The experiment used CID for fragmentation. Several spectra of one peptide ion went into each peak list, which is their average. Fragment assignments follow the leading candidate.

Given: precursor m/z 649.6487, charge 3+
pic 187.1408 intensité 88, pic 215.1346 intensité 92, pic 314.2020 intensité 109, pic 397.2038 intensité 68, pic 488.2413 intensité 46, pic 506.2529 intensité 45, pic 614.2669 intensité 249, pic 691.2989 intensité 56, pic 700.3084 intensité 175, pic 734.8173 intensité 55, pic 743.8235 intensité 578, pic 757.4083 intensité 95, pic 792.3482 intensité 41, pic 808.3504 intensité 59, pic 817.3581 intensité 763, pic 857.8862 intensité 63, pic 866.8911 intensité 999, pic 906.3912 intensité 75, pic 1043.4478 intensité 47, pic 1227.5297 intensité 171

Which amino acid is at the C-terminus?
Lysine, written K.

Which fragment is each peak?
y3 +SYK at 397.2038 | y5 +MY at 691.2989 | y6 +T at 792.3482 | y7 +N at 906.3912 | y8 +H at 1043.4478 | y10 +PS at 1227.5297 | y10++ at 614.2669 | y12++ +TA at 700.3084 | y13++ +S at 743.8235 | y14++ +F at 817.3581 | y15++ +V at 866.8911 | b2 +TI at 215.1346 | b3 +V at 314.2020 | y13-H2O++ at 734.8173 | y14-H2O++ at 808.3504 | y15-H2O++ at 857.8862 | a2 at 187.1408

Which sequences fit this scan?
TIVFSTAPSHNTMYSYK
Est. probability: 99%

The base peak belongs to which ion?
Identity of m/z 866.8911: y15++ - the last 15 residues (VFSTAPSHNTMYSYK), charge 2+.